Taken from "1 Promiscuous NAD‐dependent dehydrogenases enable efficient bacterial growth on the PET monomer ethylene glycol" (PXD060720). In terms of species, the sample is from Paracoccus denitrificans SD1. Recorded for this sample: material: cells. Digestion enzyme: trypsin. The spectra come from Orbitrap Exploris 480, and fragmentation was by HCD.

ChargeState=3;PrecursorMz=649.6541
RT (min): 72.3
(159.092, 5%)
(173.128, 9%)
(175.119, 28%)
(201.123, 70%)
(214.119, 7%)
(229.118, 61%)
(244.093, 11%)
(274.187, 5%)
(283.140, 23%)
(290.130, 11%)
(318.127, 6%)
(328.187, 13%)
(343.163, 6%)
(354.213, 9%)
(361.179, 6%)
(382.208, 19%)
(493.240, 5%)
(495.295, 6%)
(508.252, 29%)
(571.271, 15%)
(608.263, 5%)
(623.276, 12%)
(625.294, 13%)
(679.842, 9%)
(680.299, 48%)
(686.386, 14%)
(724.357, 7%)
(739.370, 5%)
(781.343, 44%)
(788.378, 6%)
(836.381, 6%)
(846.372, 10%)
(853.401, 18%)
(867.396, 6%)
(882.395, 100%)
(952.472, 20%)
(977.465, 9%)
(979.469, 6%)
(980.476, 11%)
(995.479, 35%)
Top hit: DLVNEPANVLTTGDFADR
ID confidence: firm
Also possible: none in contention
Formula: C83H131N23O31
Precursor error: +1.2 ppm
Matched intensity: 82%
Cleavages seen: 13 of 17
Measured neutral mass: 1945.940 Da
Order not fixed by the main ion series: D1-L2, N4-E5, P6-A7, A16-D17
Peak identities: 882.395 (y8), 201.123 (a2), 229.118 (b2), 680.299 (y6), 781.343 (y7), 995.479 (y9), 508.252 (y4), 175.119 (y1), 283.140 (int(PAN)), 952.472 (b9), 382.208 (int(PANV)), 853.401 (b8), 571.271 (b5), 328.187 (b3), 623.276 (y5), 244.093 (int(NE)), 977.465 (y9-18), 679.842 (y13-18^2), 214.119 (int(VN)), 495.295 (int(PANVL)), 361.179 (y3), 836.381 (b8-17), 343.163 (int(VNE)), 739.370 (b7)